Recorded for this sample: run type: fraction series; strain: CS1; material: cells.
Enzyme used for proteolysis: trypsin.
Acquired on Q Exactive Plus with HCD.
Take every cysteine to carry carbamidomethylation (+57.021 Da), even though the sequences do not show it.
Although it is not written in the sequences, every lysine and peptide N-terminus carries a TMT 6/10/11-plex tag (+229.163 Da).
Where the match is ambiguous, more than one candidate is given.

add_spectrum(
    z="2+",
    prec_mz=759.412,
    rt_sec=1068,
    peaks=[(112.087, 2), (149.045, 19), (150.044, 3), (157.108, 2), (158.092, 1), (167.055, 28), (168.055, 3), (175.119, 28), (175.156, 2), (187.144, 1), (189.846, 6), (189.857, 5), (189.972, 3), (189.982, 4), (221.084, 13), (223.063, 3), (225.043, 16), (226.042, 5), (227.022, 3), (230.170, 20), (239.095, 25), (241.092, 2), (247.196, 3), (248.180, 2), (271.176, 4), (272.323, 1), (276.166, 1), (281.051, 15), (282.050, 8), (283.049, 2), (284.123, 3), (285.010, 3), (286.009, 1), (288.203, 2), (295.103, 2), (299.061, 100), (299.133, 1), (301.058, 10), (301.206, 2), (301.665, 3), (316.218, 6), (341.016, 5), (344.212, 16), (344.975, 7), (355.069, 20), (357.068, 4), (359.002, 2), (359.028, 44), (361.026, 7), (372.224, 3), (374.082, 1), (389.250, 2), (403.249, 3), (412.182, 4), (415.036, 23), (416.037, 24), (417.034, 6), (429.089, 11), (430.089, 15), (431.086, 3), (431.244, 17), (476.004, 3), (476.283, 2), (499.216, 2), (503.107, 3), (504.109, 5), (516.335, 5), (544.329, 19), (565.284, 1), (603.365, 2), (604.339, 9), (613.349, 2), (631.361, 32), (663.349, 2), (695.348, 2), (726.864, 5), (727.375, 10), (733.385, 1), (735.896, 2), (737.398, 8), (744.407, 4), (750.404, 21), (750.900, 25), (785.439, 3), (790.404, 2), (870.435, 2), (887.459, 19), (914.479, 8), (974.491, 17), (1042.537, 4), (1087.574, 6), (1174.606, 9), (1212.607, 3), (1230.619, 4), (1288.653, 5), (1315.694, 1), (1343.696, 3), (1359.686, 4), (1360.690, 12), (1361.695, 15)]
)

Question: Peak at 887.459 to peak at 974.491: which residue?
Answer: Observed difference: 87.032. Matching residue: serine (S). Residue mass: 87.032.

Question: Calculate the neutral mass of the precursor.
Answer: Using (m/z − 1.00728) × 2, the mass is 1516.809 Da.

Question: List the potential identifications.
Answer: NSLSPGEQSTIR (confidence 0.99)

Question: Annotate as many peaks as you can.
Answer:
y1	175.119
y2	288.203
y3	389.250
y4	476.283
y5	604.339
y6	733.385
y7	790.404
y8	887.459
y9	974.491
y10	1087.574
y11	1174.606
b1	344.212
b2	431.244
b3	544.329
b4	631.361
b6	785.439
b7	914.479
b8	1042.537
b10	1230.619
b11	1343.696
y1-H2O	157.108
y1-NH3	158.092
y2-NH3	271.176
y3-NH3	372.224
y8-NH3	870.435
b4-H2O	613.349
b10-H2O	1212.607
a1	316.218
a2	403.249
a3	516.335
a4	603.365
parent-H2O++	750.404
parent-NH3++	750.900
internal PGE	284.123
internal PGEQ	412.182
internal PGEQS	499.216
immonium R-NH3	112.087
tag ion	230.170

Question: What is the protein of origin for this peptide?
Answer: DUF465 domain-containing protein (DQK91_12040, A0A6P1ZIU7), residues 40 to 51.

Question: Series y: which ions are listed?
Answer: y1, y2, y3, y4, y5, y6, y7, y8, y9, y10 and y11.

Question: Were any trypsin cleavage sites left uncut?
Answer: It has none.

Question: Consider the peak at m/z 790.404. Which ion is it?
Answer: The m/z 790.404 peak is y7, meaning the last 7 residues (GEQSTIR), charge 1+.